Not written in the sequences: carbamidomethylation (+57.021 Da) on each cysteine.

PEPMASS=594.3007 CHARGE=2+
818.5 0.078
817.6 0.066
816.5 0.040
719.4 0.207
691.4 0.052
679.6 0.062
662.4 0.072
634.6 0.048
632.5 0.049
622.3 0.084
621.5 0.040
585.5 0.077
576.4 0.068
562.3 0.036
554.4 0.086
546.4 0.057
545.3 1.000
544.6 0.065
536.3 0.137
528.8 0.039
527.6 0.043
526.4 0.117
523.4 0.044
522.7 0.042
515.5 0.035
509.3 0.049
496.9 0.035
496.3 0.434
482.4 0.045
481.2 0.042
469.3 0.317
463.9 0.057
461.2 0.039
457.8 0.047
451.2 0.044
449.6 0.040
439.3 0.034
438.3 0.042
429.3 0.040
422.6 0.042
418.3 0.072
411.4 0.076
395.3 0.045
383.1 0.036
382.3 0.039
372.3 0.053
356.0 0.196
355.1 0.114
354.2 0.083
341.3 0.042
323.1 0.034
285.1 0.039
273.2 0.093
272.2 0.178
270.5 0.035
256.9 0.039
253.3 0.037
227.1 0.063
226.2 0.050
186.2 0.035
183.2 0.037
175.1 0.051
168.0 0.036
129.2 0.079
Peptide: LLEAKHS(ph)GPR
How sure: 50%
Also possible: LRPPTPSS(ph)PR (15%)
Measured neutral mass: 1186.587 Da
Fragment annotation for the first candidate: y1 (175.1) | y2 (272.2) | y4 (496.3) | b2 (227.1) | b3 (356.0) | b8-H3PO4 (818.5) | precursor-H3PO4 2+ (545.3)

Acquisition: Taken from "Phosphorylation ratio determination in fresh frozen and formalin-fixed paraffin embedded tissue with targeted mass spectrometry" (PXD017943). Origin (species): Homo sapiens. The sample: material: fresh frozen brain tissue; clinical group: glioblastoma multiforme. The instrument used was Orbitrap Fusion Lumos. Fragment tolerance: 0.5 m/z.